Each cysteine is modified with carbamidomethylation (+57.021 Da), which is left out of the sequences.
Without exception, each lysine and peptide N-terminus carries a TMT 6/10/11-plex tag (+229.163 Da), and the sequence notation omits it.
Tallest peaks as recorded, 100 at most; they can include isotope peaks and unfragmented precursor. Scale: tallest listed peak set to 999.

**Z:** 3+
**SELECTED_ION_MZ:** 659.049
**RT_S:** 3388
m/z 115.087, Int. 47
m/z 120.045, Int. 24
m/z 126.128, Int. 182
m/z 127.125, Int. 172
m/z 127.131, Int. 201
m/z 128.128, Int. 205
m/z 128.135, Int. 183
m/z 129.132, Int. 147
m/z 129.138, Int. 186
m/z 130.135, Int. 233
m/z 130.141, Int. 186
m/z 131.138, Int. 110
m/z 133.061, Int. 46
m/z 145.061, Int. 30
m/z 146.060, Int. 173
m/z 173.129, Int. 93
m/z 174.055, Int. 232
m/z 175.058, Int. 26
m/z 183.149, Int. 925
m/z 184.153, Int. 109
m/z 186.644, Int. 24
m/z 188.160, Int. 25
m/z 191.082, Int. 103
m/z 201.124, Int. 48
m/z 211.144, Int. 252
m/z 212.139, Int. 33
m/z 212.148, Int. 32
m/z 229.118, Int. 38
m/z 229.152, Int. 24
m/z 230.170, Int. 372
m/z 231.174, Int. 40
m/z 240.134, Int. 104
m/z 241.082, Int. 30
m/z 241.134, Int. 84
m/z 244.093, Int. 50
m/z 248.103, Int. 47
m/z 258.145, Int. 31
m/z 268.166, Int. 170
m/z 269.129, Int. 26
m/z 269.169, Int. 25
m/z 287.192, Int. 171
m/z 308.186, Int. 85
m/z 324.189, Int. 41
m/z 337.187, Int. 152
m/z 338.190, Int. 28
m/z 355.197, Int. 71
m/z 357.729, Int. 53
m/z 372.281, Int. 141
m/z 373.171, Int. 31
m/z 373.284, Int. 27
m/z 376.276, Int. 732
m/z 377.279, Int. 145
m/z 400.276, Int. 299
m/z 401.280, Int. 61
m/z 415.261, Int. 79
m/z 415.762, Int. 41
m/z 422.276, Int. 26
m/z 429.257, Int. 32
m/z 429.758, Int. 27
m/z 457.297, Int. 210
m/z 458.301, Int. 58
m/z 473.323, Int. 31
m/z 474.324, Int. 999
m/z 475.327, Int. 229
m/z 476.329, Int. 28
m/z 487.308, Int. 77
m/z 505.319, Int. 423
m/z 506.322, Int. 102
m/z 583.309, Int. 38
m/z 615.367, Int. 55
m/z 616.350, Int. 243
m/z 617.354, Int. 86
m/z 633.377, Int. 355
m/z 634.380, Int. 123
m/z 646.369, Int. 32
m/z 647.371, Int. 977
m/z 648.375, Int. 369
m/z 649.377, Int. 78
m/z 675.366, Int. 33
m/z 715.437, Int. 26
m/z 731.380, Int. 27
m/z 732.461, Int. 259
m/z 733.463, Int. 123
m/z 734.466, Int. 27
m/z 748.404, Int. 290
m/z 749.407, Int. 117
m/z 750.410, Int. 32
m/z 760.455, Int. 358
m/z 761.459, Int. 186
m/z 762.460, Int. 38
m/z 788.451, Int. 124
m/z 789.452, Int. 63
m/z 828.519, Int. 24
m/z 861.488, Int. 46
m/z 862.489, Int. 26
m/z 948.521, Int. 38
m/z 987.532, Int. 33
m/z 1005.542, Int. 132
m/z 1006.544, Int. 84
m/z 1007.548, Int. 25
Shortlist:
#1 GIGW(kyn)IPIGSLDQEK (fairly high)
Modifications: oxidation to kynurenine on W4; Formula: C84[13C]8H149N19[15N]2O26; Calculated monoisotopic mass: 1974.1192 Da; Intensity explained: 79%; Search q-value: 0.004; Measured neutral mass: 1974.125 Da; Order not fixed by the main ion series: P6-I7
Annotated peaks: tag reporter (126.128) | tag reporter (127.125) | tag reporter (127.131) | tag reporter (128.128) | tag reporter (128.135) | tag reporter (129.132) | tag reporter (129.138) | tag reporter (130.135) | tag reporter (130.141) | tag reporter (131.138) | int(GS) (145.061) | int(SL-CO) (173.129) | int(IP-CO) (183.149) | int(IP-CO) isotope (184.153) | int(SL) (201.124) | int(IP) (211.144) | int(IP) isotope (212.148) | int(LD) (229.118) | intact tag (230.170) | intact tag isotope (231.174) | int(IGS-H2O) (240.134) | int(DQ) (244.093) | int(GW(kyn)) (248.103) | int(IGS) (258.145) | int(PIG) (268.166) | int(PIG) isotope (269.169) | b1 (287.192) | y3-H2O 2+ (308.186) | int(PIGS) (355.197) | a2 (372.281) | int(GSLD) (373.171) | a2 isotope (373.284) | y1 (376.276) | y1 isotope (377.279) | b2 (400.276) | b2 isotope (401.280) | b3 (457.297) | b3 isotope (458.301) | y2-H2O (487.308) | y2 (505.319) | y2 isotope (506.322) | int(PIGSLD) (583.309) | y3-H2O (615.367) | y3-NH3 (616.350) | y3-NH3 isotope (617.354) | y3 (633.377) | y3 isotope (634.380) | b4 (647.371) | b4 isotope (648.375) | b4 2nd isotope (649.377) | y4-NH3 (731.380) | a5 (732.461) | a5 isotope (733.463) | a5 2nd isotope (734.466) | y4 (748.404) | y4 isotope (749.407) | y4 2nd isotope (750.410) | b5 (760.455) | b5 isotope (761.459) | b5 2nd isotope (762.460) | y5 (861.488) | y5 isotope (862.489) | y6 (948.521) | y7-H2O (987.532) | y7 (1005.542) | y7 isotope (1006.544) | y7 2nd isotope (1007.548)

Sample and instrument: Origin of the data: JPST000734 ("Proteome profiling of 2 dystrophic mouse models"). Biological source: Mus musculus. Proteome profiling of tibialis anterior muscle from wild-type C57BL/6 mice and two dystrophin-deficient Duchenne muscular dystrophy models (mdx and mdx52) at three ages, with three mice per group. Each age was analysed as one TMT10 set containing all three genotypes, then fractionated by peptide isoelectric focusing. The sample: strain: C57BL/6 background; material: tibialis anterior muscle; health: mixed: healthy and Duchenne muscular dystrophy models; time: 80 weeks of age; multiplexed genotypes: wild type, mdx, mdx52 (3 mice each); fraction: IEF fraction 48. The peptides come from proteins digested with trypsin. MS/MS on Q Exactive, fragmentation by HCD.